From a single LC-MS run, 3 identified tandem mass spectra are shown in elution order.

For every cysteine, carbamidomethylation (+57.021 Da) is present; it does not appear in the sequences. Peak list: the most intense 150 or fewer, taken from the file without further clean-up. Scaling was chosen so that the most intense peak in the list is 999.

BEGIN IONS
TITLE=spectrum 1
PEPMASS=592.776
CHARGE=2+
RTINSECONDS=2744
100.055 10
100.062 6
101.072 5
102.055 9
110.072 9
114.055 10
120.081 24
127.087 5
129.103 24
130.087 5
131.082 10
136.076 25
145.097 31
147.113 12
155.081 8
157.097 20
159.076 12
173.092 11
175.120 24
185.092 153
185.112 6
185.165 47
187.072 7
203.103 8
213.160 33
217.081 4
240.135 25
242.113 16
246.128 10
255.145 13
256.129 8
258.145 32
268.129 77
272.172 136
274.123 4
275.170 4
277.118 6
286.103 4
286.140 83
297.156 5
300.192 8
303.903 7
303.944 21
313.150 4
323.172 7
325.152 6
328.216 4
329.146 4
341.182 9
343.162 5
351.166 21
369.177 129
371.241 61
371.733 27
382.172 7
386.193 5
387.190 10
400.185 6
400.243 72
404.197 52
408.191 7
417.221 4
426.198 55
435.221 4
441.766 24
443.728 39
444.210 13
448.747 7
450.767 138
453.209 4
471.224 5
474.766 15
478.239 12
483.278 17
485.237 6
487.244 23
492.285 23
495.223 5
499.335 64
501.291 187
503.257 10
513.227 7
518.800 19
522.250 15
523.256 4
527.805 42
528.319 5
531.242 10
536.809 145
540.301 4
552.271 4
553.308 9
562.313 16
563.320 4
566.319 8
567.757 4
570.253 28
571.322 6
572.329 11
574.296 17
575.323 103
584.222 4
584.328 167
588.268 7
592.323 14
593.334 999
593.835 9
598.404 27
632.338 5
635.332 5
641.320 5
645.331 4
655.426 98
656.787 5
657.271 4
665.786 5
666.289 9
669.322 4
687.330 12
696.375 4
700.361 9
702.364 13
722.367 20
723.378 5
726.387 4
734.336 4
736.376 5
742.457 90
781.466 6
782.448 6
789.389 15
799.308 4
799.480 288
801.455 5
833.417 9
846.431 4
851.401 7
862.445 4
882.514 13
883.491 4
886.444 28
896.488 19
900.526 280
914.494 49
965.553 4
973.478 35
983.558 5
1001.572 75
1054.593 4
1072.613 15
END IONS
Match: EGFESISNSSK (0.90)
Backbone bonds with an ion: 7 of 10
Observed mass: 1183.537 Da
What each peak is:
ion	m/z
a1	102.055
immonium F	120.081
y1-18	129.103
y1-17	130.087
y1	147.113
a2	159.076
b2	187.072
y4	435.221
y5	522.250
y5+i	523.256
y6	635.332
y7	722.367
y8	851.401

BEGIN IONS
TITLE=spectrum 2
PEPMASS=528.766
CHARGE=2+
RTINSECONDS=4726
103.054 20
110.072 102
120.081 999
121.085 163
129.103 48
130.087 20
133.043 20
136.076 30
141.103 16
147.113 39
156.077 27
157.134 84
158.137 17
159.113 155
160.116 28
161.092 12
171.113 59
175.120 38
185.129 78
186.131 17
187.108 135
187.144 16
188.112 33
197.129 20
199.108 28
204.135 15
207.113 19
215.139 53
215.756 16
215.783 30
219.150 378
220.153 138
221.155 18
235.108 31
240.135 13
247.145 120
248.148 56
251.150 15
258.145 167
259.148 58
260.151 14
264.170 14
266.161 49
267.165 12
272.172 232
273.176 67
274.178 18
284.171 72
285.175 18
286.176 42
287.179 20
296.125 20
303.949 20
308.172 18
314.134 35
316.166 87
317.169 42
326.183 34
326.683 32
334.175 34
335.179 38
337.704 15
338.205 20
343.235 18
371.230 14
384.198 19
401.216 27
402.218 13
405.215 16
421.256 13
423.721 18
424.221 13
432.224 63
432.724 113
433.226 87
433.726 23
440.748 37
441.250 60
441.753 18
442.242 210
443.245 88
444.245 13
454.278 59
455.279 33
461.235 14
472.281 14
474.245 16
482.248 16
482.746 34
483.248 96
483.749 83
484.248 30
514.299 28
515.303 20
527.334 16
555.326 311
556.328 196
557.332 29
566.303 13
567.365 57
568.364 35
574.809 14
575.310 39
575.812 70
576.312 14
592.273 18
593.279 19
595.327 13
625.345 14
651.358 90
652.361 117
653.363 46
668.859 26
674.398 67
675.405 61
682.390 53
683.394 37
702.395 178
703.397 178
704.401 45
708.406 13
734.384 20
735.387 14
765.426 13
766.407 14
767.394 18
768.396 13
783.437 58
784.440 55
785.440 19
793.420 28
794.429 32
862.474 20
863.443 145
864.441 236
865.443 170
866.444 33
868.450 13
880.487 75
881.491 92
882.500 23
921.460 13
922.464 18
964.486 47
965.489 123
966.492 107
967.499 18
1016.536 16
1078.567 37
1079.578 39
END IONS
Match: TSCLLFMGK (0.99)
Backbone bonds with an ion: 7 of 8
Observed mass: 1055.517 Da
What each peak is:
ion	m/z
immonium F	120.081
immonium F+i	121.085
y1-18	129.103
y1-17	130.087
immonium C(cam)	133.043
y1	147.113
a2	161.092
y2-17	187.108
y2-17+i	188.112
y2	204.135
y3	335.179
y4	482.248
y5	595.327
y6	708.406
y7	868.450
Another precursor seems to contribute: VFSVAITPDHLEPR (3+, m/z 527.62): y1 175.120, b2 247.145, y2 272.172, b3 334.175, y3 401.216, y4 514.299, y5 651.358, y7 863.443, y8 964.486

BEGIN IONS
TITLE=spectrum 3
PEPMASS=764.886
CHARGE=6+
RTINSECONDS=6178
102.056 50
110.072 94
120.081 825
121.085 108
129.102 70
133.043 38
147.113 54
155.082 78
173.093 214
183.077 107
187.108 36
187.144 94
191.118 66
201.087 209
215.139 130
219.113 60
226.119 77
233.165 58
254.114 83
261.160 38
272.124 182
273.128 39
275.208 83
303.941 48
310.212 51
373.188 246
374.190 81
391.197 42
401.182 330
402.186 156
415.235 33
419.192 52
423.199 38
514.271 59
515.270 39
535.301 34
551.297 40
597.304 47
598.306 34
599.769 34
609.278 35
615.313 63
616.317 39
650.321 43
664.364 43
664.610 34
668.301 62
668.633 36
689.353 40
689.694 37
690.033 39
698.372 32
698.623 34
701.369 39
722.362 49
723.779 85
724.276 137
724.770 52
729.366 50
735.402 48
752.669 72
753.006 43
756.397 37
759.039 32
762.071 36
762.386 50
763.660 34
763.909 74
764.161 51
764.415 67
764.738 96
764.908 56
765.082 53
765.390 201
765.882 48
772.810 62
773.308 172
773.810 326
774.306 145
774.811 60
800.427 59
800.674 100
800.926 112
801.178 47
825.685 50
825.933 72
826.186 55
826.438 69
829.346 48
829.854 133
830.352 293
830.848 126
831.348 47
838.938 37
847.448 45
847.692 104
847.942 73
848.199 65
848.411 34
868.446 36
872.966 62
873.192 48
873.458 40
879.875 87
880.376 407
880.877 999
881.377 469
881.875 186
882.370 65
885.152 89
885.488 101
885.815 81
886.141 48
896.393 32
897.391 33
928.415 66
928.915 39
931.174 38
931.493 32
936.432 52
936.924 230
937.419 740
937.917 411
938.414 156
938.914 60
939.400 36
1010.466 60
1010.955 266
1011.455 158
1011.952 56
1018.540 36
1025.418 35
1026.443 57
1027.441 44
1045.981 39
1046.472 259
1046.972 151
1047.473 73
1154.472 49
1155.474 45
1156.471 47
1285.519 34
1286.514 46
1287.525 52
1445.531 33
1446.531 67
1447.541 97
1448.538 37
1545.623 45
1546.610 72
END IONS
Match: DVAHWLGCSATSTFNFHPNVRPVPLELHIQGFNISHTQTR (0.90)
Backbone bonds with an ion: 11 of 39
Observed mass: 4583.272 Da
What each peak is:
ion	m/z
immonium E	102.056
immonium H	110.072
immonium F	120.081
immonium F+i	121.085
immonium C(cam)	133.043
a2	187.108
b4	423.199
y14^3	551.297
b11^2	599.769
b5	609.278
y17^3	664.364
y12^2	701.369
b6	722.362
y6	729.366
y23^3	885.152
y23^3+i	885.488
y23^3+2i	885.815
b8	939.400
b9	1026.443
b9+i	1027.441
Another precursor seems to contribute: EAAFLTIVCMEEMDDMEKK (3+, m/z 764.01): y1 147.113, b2 201.087, b3 272.124, y2 275.208, b4 419.192, y5 650.321, y9 1154.472, y10 1285.519

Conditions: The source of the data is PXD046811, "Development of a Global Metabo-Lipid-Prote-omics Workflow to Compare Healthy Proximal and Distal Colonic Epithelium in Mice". The sample was prepared from Mus musculus. The sample: genotype: wild type; health: healthy. Peptides were generated by digestion with trypsin. Fragment spectra were generated by HCD and measured on Q Exactive HF-X.